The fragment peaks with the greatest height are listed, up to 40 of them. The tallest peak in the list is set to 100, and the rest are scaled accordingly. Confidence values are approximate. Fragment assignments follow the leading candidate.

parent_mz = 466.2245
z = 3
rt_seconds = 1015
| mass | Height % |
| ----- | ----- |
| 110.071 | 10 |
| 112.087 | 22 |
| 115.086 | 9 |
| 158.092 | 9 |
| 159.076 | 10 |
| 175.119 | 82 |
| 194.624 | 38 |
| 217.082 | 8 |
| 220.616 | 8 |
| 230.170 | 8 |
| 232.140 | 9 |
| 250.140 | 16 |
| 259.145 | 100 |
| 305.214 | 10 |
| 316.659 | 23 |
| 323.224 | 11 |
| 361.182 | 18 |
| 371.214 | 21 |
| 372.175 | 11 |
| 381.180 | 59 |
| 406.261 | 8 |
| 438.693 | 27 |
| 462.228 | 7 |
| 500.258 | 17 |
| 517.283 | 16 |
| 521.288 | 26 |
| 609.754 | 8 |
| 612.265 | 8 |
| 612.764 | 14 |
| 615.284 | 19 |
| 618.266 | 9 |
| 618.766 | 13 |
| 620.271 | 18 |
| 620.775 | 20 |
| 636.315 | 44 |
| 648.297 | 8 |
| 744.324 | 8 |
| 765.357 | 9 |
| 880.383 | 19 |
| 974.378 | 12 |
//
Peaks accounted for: 112.087 imm. R-NH3 | 158.092 y(1)-NH3 | 175.119 y(1) | 194.624 y(3)++ | 250.140 y(4)-H2O++ | 259.145 y(4)++ | 305.214 cleaved tag | 316.659 y(5)++ | 371.214 y(3)-NH3 | 372.175 y(6)-H2O++ | 381.180 y(6)++ | 406.261 b(1) | 438.693 y(7)++ | 500.258 y(4)-NH3 | 517.283 y(4) | 521.288 b(2) | 615.284 y(5)-NH3 | 636.315 b(3) | 744.324 y(6)-NH3 | 765.357 b(4) | 880.383 b(5) | 974.378 y(8)-NH3
Candidate: [TMTpro]-TDDEDEGRR [high]
Modifications: a TMTpro tag on the N-terminus
Monoisotopic mass: 1395.6551 Da
Explained intensity: 75%
Protein match: FERM, ARHGEF and pleckstrin domain-containing protein 1 (FARP1, Q9Y4F1)
Protein positions: 525-533
Taxon: Homo sapiens
Observed mass: 1395.652 Da

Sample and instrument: Sample source (organism): Homo sapiens. The proteins were cleaved with trypsin. Note that the data were acquired on Orbitrap Exploris 480 with HCD fragmentation.